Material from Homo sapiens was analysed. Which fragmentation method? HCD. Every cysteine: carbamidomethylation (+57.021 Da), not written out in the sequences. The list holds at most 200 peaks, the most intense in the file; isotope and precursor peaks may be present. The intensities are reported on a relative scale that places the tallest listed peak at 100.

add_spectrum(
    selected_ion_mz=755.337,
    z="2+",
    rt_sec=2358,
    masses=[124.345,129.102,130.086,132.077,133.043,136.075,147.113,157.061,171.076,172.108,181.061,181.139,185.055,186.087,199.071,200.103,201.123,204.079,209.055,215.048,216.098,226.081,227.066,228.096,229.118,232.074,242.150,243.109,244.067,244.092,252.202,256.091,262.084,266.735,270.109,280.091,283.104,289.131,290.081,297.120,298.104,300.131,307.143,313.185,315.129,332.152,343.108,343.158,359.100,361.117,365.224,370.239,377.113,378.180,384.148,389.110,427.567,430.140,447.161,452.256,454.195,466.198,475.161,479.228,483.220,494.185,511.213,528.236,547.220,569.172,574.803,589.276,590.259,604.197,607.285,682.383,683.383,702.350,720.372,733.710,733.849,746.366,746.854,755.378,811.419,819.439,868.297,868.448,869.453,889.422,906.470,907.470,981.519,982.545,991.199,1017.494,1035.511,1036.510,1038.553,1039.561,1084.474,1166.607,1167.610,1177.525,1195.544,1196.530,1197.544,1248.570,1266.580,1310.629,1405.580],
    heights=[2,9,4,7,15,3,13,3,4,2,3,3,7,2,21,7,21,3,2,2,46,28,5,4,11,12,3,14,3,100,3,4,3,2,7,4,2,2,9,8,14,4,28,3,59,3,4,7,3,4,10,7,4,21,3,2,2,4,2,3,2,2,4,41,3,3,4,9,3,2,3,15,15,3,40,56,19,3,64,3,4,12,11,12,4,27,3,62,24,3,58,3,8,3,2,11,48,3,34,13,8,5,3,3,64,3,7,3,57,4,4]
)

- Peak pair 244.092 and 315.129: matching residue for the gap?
  Observed difference: 71.037. Matching residue: alanine (A). Residue mass: 71.037.

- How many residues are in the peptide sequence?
  Number of residues: 13.

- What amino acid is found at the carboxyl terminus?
  K (lysine).

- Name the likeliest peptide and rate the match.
  NEACESVIQTACK
Conf.: 99%

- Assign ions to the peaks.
  129.102 -> y1-H2O, 130.086 -> y1-NH3, 133.043 -> Imm-C(cam), 147.113 -> y1, 204.079 -> int AC-CO, 216.098 -> a2, 226.081 -> b2-H2O, 227.066 -> b2-NH3, 232.074 -> int AC, 242.150 -> int IQ, 244.092 -> b2, 262.084 -> int CE-CO, 289.131 -> y2-H2O, 290.081 -> int CE, 297.120 -> b3-H2O, 298.104 -> b3-NH3, 307.143 -> y2, 315.129 -> b3, 343.108 -> int EAC-H2O, 359.100 -> int CES-H2O, 361.117 -> int EAC, 377.113 -> int CES, 378.180 -> y3, 475.161 -> b4, 479.228 -> y4, 589.276 -> y5-H2O, 590.259 -> y5-NH3, 604.197 -> b5, 607.285 -> y5, 720.372 -> y6, 819.439 -> y7, 906.470 -> y8, 907.470 -> y8 isotope, 1017.494 -> y9-H2O, 1035.511 -> y9, 1036.510 -> y9 isotope, 1177.525 -> y10-H2O, 1195.544 -> y10, 1248.570 -> y11-H2O, 1266.580 -> y11